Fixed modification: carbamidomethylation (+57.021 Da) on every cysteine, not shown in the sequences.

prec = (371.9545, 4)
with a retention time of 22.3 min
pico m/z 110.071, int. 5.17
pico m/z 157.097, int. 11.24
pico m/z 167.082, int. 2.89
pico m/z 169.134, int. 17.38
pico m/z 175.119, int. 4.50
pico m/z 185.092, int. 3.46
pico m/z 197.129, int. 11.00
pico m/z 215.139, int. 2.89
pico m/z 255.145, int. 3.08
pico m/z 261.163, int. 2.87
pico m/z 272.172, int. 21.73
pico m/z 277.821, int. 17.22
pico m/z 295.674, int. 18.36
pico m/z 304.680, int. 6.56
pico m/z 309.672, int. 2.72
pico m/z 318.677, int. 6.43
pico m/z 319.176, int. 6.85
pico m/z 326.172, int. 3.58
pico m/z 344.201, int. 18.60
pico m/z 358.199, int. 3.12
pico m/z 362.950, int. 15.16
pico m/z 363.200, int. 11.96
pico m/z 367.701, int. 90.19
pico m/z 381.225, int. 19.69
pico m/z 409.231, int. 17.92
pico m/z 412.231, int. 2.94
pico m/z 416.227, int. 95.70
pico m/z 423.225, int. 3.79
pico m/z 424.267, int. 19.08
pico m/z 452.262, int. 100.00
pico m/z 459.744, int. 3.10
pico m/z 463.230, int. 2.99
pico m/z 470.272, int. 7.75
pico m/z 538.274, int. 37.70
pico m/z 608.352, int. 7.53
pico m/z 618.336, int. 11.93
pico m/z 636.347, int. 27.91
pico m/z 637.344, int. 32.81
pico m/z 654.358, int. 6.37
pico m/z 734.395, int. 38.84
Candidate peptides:
1) ELRAPSPPVEHPR (0.99)
Mods: none
Elemental formula: C65H105N21O19
Calculated mass: 1483.7896 Da
Precursor mass error: -0.4 ppm
Matched intensity: 84%
Bonds covered: 9 of 12
Measured neutral mass: 1483.789 Da
Order not shown by the fragments: E1-A4
Annotated peaks: 175.12 y1, 272.17 y2, 409.23 y3, 538.27 y4, 637.34 y5, 319.18 y5^2, 734.40 y6, 367.70 y6^2, 416.23 y7^2, 277.82 y7^3, 459.74 y8^2, 470.27 b4, 654.36 b6, 255.15 y2-NH3, 381.23 b3-H2O, 452.26 b4-H2O, 636.35 b6-H2O, 318.68 b6-H2O^2, 215.14 a2, 157.10 PS-CO internal, 167.08 PS-H2O internal, 169.13 PV-CO internal, 185.09 PS internal, 197.13 PV internal, 326.17 PVE internal, 412.23 RAPS internal, 423.23 PPVE internal, 463.23 PVEH internal, 110.07 immonium H

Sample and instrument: Experimental condition: run type: standard. Tandem mass spectra were obtained by HCD. Material: synthetic peptides.